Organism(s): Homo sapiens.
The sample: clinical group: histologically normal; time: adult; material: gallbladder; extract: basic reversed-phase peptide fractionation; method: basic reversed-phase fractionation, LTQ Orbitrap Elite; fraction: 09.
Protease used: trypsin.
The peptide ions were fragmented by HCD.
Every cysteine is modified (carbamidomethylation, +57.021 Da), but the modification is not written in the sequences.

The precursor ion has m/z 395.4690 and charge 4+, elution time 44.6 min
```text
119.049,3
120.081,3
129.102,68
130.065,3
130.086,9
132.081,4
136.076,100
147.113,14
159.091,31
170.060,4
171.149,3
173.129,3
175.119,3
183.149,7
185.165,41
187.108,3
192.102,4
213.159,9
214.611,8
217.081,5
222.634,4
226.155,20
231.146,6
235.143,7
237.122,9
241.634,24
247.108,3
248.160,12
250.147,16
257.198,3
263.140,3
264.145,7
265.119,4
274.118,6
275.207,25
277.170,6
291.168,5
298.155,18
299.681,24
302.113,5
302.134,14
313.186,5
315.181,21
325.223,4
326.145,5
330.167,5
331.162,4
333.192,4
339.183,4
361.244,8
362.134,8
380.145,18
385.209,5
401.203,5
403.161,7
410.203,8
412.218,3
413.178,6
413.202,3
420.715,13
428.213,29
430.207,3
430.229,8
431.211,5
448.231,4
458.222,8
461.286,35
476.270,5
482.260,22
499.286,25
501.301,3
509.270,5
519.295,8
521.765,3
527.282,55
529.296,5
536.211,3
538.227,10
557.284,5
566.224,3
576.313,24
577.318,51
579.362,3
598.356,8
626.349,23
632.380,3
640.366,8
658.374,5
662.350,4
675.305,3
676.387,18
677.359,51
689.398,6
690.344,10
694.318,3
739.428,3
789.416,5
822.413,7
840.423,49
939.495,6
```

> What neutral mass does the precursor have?
It comes to 1577.847 Da, via (m/z − 1.00728) × 4.

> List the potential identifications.
IPKSDVVYTDWKK (99%)

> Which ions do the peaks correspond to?
129.10 y1-H2O; 130.09 y1-NH3; 136.08 Imm-Y; 147.11 y1; 159.09 Imm-W; 183.15 a2; 222.63 y3-NH3++; 231.15 y3++; 257.20 y2-H2O; 275.21 y2; 302.13 internal-SDV; 313.19 internal-PKS; 331.16 internal-KSD; 339.18 y5++; 362.13 internal-YTD-H2O; 380.15 internal-YTD; 401.20 internal-SDVV; 403.16 internal-TDW; 420.72 y6++; 428.21 internal-PKSD; 430.21 internal-DWK; 430.23 internal-KSDV; 461.29 y3; 527.28 internal-PKSDV; 566.22 internal-YTDW; 576.31 y4; 626.35 internal-PKSDVV; 640.37 b6; 677.36 y5; 739.43 b7; 822.41 y6-H2O; 840.42 y6; 939.50 y7

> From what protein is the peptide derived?
Alpha-1-acid glycoprotein 1 (ORM1, P02763), residues 168 to 180.